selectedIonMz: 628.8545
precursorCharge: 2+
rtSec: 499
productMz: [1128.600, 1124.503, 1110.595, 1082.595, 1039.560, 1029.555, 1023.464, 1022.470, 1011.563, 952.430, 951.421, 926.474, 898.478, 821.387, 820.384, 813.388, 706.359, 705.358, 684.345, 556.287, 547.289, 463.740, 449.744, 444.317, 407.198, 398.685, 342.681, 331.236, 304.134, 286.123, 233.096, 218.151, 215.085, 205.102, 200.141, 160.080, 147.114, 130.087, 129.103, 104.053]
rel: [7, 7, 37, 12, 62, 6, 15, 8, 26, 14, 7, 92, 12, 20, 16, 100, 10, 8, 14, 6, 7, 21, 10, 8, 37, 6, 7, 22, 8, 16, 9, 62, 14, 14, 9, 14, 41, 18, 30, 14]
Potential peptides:
1. ARQEAQEIIAK 99%
Modified residues: none
Elemental formula: C53H93N17O18
Monoisotopic mass: 1255.6884 Da
Mass error: +4.8 ppm
Explained intensity: 74%
Bonds covered: 7 of 10
Stretches of unproven order: A1-R2, Q3-A5
Assigned peaks:
| m/z | ion |
|---|---|
| 129.10 | y1-H2O |
| 130.09 | y1-NH3 |
| 147.11 | y1 |
| 200.14 | y2-H2O |
| 218.15 | y2 |
| 331.24 | y3 |
| 398.69 | b7-NH3²⁺ |
| 407.20 | b7²⁺ |
| 444.32 | y4 |
| 463.74 | b8²⁺ |
| 547.29 | b10-NH3²⁺ |
| 556.29 | b5 |
| 684.35 | b6 |
| 813.39 | b7 |
| 898.48 | a8 |
| 926.47 | b8 |
| 1011.56 | a9 |
| 1029.56 | y9 |
| 1039.56 | b9 |
| 1082.60 | a10 |
| 1110.60 | b10 |
Probable co-eluting peptide: MTAMDSATNNAK, charge 2, m/z 627.78; its peaks: b2 233.10, b3 304.13, y7 705.36, y8 820.38, y9 951.42

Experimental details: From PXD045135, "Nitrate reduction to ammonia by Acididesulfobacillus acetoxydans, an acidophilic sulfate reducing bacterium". The sample analysed here came from Acididesulfobacillus acetoxydans. Protein cleavage by trypsin. Instrument: Orbitrap Exploris 480, HCD.